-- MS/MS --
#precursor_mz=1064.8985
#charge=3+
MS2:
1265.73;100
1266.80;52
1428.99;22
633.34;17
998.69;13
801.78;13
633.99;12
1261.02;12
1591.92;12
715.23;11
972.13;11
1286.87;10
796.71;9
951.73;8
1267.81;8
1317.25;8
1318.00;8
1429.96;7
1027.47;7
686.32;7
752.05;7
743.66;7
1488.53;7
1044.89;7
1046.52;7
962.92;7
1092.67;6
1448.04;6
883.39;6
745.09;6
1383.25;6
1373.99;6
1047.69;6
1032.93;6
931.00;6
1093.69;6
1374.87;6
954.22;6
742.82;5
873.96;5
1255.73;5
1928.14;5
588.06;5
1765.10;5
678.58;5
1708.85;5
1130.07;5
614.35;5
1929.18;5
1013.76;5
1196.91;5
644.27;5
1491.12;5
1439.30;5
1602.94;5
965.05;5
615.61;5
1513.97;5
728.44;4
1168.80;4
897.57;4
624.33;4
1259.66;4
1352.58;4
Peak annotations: 897.57 y8, 998.69 y9 +T, 1168.80 y11 +GL, 1265.73 y12 +P, 633.34 y12 2+, 1428.99 y13 +Y, 715.23 y13 2+, 1591.92 y14 +Y, 954.22 y17 2+ +SEV, 1196.91 y21 2+, 1261.02 y22 2+ +K, 1491.12 y26 2+, 1044.89 b9, 1286.87 b11 +EI, 644.27 b11 2+, 752.05 b13 2+ +SE, 1765.10 b15 +VY, 883.39 b15 2+, 1928.14 b16 +Y, 1488.53 b26 2+, 796.71 y7 or y14 2+, 801.78 b7 or b14 2+, 1266.80 y12 iso1, 1429.96 y13 iso1, 1929.18 b16 iso1
First choice: IVSFLIKQDEISEVYYPGLTTAHLEQAK
Confidence in the match: tentative, 55%
Alternatives: IVSFLIKQDEISEVYYPGLTATHLEQAK - tentative, 45%
Different peptides fit this precursor.

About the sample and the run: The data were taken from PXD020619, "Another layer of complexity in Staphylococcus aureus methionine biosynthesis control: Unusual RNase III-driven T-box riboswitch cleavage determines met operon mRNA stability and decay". The sample was taken from Staphylococcus aureus subsp. aureus str. Newman. Recorded for this sample: strain: Newman; material: cells; medium: chemically defined medium without methionine; treatment: methionine addition after methionine deprivation; dose: 10 mM methionine. Protein digestion was performed with trypsin. Fragment masses are of low resolution, good to about 0.5 m/z.